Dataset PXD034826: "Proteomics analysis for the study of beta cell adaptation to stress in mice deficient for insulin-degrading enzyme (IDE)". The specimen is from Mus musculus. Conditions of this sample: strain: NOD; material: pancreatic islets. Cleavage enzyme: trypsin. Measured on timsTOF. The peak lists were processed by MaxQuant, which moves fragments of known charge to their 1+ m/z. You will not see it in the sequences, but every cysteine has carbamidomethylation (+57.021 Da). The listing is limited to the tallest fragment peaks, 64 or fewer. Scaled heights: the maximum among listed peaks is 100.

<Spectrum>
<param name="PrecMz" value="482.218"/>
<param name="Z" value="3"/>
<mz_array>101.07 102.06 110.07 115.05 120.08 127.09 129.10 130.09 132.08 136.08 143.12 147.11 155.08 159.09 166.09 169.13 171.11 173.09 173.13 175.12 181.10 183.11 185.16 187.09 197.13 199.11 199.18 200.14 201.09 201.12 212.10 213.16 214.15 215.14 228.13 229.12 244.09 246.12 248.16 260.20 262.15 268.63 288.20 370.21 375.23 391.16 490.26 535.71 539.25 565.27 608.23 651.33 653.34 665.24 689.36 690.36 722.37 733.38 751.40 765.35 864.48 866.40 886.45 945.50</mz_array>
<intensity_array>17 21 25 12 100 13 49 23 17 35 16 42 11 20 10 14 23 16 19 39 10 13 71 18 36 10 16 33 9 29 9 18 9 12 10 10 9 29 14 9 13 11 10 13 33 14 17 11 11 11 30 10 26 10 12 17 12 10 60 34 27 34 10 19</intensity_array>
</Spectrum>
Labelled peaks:
y1 +R 175.12
y2 +S 262.15
y3 +I 375.23
y4 +D 490.26
b2 +NI 228.13
b5 +QVD(ca) 608.23
a2 200.14
imm(Q) 101.07
imm(Y) 136.08
Call: NIQVDSPYDISR and a calcium ion in place of two protons (+37.947 Da), position not fixed by the fragments
Estimated confidence: 0.75